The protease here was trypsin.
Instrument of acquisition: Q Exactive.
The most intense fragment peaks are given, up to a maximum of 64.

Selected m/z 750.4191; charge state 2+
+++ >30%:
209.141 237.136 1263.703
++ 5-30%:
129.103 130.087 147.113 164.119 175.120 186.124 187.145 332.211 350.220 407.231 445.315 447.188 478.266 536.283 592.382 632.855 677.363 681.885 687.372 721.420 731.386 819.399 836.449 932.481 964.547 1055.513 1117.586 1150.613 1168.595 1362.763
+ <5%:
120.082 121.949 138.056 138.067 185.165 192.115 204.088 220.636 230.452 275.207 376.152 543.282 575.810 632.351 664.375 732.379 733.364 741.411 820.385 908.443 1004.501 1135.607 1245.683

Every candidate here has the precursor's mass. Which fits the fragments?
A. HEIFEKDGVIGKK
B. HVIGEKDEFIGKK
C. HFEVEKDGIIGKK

The peptide is HVIGEKDEFIGKK (B).

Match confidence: firm, 99%
Ion assignments: 120.082 (imm(F)); 129.103 (y1-H2O); 130.087 (y1-NH3); 147.113 (y1); 186.124 (int GK); 209.141 (a2); 237.136 (b2); 275.207 (y2); 332.211 (b3-H2O); 350.220 (b3); 445.315 (y4); 536.283 (b5); 575.810 (y10(2+)); 592.382 (y5); 632.351 (y11(2+)); 664.375 (b6); 677.363 (b12(2+)); 681.885 (y12(2+)); 721.420 (y6); 741.411 (prec-H2O(2+)); 836.449 (y7); 908.443 (b8); 964.547 (y8); 1055.513 (b9); 1150.613 (y10); 1168.595 (b10); 1245.683 (y11-H2O); 1263.703 (y11); 1362.763 (y12)